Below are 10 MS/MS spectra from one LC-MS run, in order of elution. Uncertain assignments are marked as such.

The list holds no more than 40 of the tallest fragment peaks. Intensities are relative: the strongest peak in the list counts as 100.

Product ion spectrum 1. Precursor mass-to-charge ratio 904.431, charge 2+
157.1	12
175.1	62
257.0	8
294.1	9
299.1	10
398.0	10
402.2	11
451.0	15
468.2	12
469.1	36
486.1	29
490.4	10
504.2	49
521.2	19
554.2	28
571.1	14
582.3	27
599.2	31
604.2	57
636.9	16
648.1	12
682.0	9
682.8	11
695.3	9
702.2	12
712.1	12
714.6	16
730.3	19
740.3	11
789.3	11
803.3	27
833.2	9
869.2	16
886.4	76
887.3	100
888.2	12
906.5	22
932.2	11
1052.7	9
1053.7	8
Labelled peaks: nothing assigned
Candidate: none found

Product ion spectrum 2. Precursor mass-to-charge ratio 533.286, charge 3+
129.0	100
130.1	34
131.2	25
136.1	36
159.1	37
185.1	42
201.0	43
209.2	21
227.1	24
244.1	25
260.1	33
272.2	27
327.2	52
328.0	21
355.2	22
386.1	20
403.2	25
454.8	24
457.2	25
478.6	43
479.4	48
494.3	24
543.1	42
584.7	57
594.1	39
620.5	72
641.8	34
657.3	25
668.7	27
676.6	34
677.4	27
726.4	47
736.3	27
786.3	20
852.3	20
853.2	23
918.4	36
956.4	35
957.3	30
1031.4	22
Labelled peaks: nothing assigned
Candidate: unknown

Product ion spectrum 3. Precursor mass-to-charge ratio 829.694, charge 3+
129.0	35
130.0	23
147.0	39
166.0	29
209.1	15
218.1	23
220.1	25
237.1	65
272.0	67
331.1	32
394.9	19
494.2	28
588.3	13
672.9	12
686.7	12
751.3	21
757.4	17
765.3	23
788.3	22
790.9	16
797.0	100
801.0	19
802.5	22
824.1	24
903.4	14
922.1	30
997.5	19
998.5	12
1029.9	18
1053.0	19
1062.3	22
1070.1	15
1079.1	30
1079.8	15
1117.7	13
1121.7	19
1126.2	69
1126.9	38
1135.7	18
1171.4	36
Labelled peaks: nothing assigned
Candidate: unassigned

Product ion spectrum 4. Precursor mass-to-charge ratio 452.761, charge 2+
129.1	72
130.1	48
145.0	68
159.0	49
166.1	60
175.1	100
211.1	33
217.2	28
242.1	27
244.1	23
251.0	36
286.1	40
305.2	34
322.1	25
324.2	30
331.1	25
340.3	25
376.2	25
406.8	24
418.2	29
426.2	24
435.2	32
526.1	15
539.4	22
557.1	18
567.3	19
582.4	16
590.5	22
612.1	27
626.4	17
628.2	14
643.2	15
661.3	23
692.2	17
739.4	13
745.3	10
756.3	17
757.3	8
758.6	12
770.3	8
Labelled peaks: nothing assigned
Candidate: no confident match

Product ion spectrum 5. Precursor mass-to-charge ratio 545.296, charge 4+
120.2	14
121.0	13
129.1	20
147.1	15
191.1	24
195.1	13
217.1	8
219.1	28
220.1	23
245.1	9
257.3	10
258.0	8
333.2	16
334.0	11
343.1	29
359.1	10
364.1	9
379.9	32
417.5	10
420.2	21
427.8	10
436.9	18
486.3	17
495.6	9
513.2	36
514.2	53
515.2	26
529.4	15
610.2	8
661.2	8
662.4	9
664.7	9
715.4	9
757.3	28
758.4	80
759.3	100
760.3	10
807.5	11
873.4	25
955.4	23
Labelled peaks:
mz,ion
662.4,y5+
759.3,y6+
436.9,y7++
364.1,b6++
245.1,y2-NH3+
120.2,immonium F
760.3,y6+ 13C
Candidate: SLFHQNQIQPLLPM(ox)PRSR
Estimated confidence: favoured

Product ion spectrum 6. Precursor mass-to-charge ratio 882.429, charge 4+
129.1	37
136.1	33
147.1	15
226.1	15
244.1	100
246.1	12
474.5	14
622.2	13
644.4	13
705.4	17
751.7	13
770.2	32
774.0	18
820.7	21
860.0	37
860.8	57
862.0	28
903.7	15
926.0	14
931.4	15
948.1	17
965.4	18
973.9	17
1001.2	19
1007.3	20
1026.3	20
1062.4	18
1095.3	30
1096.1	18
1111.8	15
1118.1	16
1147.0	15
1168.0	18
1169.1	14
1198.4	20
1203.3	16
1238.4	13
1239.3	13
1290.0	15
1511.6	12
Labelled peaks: nothing assigned
Candidate: unassigned

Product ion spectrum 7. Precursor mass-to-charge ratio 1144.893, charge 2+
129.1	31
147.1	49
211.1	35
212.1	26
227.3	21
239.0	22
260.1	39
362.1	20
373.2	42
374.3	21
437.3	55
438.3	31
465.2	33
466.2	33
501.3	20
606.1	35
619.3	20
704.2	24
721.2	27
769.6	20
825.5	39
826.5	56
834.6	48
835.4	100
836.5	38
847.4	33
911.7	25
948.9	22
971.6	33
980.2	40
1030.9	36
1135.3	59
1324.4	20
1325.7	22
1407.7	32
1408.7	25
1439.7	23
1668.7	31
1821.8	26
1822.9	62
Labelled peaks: nothing assigned
Candidate: none found

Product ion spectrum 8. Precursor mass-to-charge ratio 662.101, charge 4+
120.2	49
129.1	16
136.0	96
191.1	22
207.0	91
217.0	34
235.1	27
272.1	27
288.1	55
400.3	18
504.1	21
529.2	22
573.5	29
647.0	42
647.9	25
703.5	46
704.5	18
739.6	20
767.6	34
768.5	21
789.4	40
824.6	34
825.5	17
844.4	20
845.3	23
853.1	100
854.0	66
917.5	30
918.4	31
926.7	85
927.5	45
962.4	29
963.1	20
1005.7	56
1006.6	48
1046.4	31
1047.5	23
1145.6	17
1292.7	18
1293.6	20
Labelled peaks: nothing assigned
Candidate: not identified

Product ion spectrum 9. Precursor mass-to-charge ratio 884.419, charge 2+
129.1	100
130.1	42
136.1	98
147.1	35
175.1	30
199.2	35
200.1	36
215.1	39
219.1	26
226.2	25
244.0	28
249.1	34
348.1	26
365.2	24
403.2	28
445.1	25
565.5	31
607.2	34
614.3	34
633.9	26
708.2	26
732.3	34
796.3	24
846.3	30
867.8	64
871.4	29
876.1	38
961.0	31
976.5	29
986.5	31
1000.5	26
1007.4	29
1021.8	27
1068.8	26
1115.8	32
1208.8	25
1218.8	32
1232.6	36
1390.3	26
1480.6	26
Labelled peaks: nothing assigned
Candidate: unknown

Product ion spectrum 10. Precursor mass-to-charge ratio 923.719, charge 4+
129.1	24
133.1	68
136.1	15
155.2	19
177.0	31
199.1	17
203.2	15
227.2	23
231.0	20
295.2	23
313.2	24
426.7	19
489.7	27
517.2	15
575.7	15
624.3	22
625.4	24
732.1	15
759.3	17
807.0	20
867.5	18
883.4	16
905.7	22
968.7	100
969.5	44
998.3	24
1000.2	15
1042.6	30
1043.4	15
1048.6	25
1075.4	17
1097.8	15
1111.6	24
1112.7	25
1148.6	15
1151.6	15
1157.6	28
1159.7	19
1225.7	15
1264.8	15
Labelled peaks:
mz,ion
517.2,y4+
883.4,y8+
998.3,y9+
1111.6,y10+
968.7,y18++
1157.6,y21++
905.7,y25+++
231.0,b2+
489.7,b9++
1225.7,b23-H2O++
203.2,a2+
136.1,immonium Y
Candidate: VMAQYASNITSVLCQFPSQQIASILDSHAATLQR
Estimated confidence: uncertain

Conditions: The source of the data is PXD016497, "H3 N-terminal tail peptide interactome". Origin (species): Xenopus laevis. The proteins had been digested by trypsin. The mass spectrometer used was Orbitrap Fusion, with HCD as the fragmentation method. Fragment m/z values are accurate only to about 0.5.